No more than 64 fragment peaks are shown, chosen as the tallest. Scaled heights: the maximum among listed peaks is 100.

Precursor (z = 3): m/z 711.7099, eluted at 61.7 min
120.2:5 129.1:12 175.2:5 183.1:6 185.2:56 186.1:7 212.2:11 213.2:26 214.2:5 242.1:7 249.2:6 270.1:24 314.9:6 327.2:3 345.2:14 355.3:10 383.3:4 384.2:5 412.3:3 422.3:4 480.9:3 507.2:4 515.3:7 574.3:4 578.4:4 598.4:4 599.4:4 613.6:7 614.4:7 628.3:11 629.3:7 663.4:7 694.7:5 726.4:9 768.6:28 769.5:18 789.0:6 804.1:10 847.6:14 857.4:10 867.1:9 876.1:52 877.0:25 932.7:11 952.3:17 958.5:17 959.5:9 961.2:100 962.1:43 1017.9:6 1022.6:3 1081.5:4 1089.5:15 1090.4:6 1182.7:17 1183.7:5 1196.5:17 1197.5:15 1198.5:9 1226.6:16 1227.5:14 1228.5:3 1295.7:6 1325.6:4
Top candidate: VIGLGSAPLVHMTGPENDGIR
Confidence: 0.99
Runners-up: -
Mods: none | Formula: C92H153N27O29S | Mass error: +1.4 ppm | Observed mass: 2132.108 Da | Stretches of unproven order: V1-I2, P8-L9, G14-E16, N17-D18, G19-I20
Explained peaks:
mz,ion
961.2,y19(2+)
185.2,a2
876.1,y17(2+)
768.6,y14(2+)
213.2,b2
270.1,b3
958.5,y9
1226.6,y11
1089.5,y10
1227.5,y11+i
345.2,y3
847.6,y16(2+)
932.7,y18(2+)
355.3,a4
857.4,y8
804.1,y15(2+)
867.1,y17-H2O(2+)
959.5,y9+i
663.4,y12(2+)
242.1,a3
1090.4,y10+i
175.2,y1
574.3,y5
383.3,b4
1325.6,y12
598.4,b7
422.3,b5-H2O
327.2,y3-H2O

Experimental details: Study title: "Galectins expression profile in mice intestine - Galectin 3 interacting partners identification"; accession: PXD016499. Sample source (organism): Mus musculus. Recorded for this sample: strain: C57BL/6; material: jejunum enterocytes. Enzymatic digestion was performed using trypsin. Fragmentation technique: HCD. Fragment m/z values are accurate only to about 0.5.